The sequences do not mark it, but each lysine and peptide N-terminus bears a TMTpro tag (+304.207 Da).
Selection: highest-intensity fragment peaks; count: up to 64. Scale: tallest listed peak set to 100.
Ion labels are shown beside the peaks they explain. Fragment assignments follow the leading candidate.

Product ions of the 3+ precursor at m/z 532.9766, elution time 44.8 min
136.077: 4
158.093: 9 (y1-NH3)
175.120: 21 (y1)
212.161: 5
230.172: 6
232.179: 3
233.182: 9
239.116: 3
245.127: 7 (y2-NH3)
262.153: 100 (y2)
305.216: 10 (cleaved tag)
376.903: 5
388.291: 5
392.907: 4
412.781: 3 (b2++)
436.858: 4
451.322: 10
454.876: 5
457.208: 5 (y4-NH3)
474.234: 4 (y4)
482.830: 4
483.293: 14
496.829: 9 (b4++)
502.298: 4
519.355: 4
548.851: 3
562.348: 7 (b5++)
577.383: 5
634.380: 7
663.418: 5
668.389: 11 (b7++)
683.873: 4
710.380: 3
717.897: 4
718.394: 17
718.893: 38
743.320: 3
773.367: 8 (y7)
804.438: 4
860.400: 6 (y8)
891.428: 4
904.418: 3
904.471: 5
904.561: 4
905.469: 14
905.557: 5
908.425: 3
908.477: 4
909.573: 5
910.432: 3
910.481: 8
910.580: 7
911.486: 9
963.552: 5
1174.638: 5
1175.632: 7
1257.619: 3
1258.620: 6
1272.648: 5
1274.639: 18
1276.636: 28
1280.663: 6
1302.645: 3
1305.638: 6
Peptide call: KSPAMPDSR
Chance of being right: 99%
Next best: none close
Mods: only the fixed ones; Formula: C56[13C]14H119N15[15N]4O20S; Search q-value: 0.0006; Species: Mus musculus; Observed mass: 1595.908 Da

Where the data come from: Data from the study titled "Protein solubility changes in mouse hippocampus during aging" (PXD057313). Biological source: Mus musculus. Sample conditions: run type: fraction series; material: hippocampus; fraction: 1. The protease here was trypsin. The mass spectrometer used was Orbitrap Exploris 480, with HCD as the fragmentation method.